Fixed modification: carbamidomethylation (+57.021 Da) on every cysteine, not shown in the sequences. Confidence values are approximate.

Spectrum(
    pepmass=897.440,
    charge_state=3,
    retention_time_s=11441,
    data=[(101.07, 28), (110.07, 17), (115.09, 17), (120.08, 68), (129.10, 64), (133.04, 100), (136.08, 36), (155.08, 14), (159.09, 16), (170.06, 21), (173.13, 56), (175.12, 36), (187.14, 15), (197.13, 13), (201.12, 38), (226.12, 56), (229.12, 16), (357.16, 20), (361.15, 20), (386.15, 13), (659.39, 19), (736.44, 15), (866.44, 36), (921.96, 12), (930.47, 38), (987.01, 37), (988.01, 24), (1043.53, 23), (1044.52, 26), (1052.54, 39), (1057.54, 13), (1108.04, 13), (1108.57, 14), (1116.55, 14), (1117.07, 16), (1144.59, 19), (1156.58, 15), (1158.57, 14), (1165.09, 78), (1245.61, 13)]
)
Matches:
  SLCPQ[Deamidated]MLQGSSWREQLEGVLAGSR	0.65
  SLCPQMLQGSSWREQLEGVLAGSR with an M+1 precursor	0.20
Deamidation and a 13C precursor both add about 1 Da.
Precursor neutral mass: 2689.298 Da
Peak identities (top candidate): Imm-Q 101.07, Imm-C(cam) 133.04, Imm-W 159.09, a2 173.13, y1 175.12, b2 201.12, b3 361.15, y7 659.39, y16^2+ 866.44, y17-17^2+ 921.96, y17^2+ 930.47, y18^2+ 987.01, y19-18^2+ 1043.53, y19^2+ 1052.54, y20-18^2+ 1108.04, y20^2+ 1117.07, y21-18^2+ 1156.58, y22^2+ 1245.61

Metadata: Material from Homo sapiens was analysed. The study maps proteome changes in primary human peripheral blood mononuclear cells after inflammatory stimulation and after treatment of activated cells with the glucocorticoid dexamethasone. This dataset holds the nuclear protein fraction of stimulated, dexamethasone-treated cells from three donors, each split into four fractions and measured twice. The sample: material: peripheral blood mononuclear cells; treatment: inflammatory stimulation plus dexamethasone; extract: nuclear proteins; method: Q Exactive LC-MS/MS. Proteins were digested with trypsin. The data were collected using HCD fragmentation.